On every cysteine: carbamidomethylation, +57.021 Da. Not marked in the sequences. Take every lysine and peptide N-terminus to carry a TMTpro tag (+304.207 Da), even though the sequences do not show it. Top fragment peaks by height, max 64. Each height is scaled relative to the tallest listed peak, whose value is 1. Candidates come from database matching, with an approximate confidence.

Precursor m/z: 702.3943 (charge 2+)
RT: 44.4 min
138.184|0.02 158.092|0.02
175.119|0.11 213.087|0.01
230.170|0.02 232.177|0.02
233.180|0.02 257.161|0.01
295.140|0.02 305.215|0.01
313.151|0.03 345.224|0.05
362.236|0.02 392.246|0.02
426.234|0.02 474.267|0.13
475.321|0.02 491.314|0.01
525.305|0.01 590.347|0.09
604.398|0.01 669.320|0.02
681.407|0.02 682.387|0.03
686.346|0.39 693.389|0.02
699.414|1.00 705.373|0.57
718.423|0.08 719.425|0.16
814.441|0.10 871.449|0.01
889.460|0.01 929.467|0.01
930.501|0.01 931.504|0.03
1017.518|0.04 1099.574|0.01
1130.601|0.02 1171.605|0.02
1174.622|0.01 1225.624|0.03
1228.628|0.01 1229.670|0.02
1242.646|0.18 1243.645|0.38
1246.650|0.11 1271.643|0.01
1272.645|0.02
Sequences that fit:
1. GLDDPSQIVR, probability 0.99
Mods: only the fixed ones | Theoretical neutral mass: 1402.7741 Da | Share of listed intensity explained: 55% | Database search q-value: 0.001 | Species: Mus musculus | Precursor neutral mass: 1402.774 Da
Peak identities: 175.12 is y(1) | 699.41 is y(6) | 814.44 is y(7) | 929.47 is y(8) | 362.24 is b(1) | 475.32 is b(2) | 590.35 is b(3) | 705.37 is b(4) | 889.46 is b(6) | 1017.52 is b(7) | 1130.60 is b(8) | 1229.67 is b(9) | 158.09 is y(1)-NH3 | 257.16 is y(2)-NH3 | 681.41 is y(6)-H2O | 682.39 is y(6)-NH3 | 871.45 is b(6)-H2O | 693.39 is p-H2O 2+ | 213.09 is int(DP) | 295.14 is int(PSQ-H2O) | 313.15 is int(PSQ) | 426.23 is int(PSQI) | 525.31 is int(PSQIV) | 305.22 is intact tag

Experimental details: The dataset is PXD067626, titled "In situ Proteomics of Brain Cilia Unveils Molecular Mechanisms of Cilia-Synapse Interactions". Sample organism: Mus musculus. Sample details: extract: streptavidin-enriched biotinylated proteins; fraction: fraction 3. Enzyme: trypsin. Fragmentation = HCD.